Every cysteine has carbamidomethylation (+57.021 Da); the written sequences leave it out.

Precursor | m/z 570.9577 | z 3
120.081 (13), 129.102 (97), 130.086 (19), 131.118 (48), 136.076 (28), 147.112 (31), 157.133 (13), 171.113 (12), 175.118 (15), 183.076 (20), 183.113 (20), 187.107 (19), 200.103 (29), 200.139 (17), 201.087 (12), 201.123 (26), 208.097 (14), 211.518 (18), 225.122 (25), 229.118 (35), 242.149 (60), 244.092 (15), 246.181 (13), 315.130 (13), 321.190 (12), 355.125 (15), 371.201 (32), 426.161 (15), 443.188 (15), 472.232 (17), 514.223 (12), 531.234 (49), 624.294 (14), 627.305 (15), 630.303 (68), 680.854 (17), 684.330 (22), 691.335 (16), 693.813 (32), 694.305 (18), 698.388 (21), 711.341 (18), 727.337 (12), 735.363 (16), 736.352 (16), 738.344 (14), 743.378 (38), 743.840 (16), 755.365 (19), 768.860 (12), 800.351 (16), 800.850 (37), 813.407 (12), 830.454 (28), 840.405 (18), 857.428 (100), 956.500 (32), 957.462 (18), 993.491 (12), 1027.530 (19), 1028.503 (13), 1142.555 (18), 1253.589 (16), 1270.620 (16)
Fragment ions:
y1 +K 147.11
y3 +HS 371.20
y4 +C 531.23
y5 +V 630.30
y6 +I 743.38
y7 +N 857.43
y8 +V 956.50
y9 +A 1027.53
y10 +D 1142.56
y11 +Q 1270.62
y13^2 +AQ 735.36
b2 +LQ 242.15
b6 684.33
b7 +A 755.37
y1-H2O 129.10
y1-NH3 130.09
y7-NH3 840.41
y11-NH3 1253.59
y11-NH3^2 627.31
y12-NH3^2 691.34
b2-NH3 225.12
b7-NH3 738.34
AV internal 171.11
QA internal 200.10
QD internal 244.09
QDA internal 315.13
AQQD internal 443.19
Interpretation: LQAQQDAVNIVCHSK 99%
Modifications: only the fixed ones; Calculated monoisotopic mass: 1709.8519 Da; Error: -0.4 ppm; Intensity explained: 54%; Backbone bonds with an ion: 11 of 14; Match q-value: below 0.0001; Organism: Mus musculus; Observed mass: 1709.851 Da; Order taken from the database: L1-Q2, A3-Q4, H13-S14

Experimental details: The sample was prepared from Mus musculus. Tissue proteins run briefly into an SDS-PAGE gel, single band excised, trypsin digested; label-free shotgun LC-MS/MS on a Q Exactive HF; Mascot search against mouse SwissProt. For digestion, trypsin was used. The mass spectrometer used was Q Exactive HF, with HCD as the fragmentation method.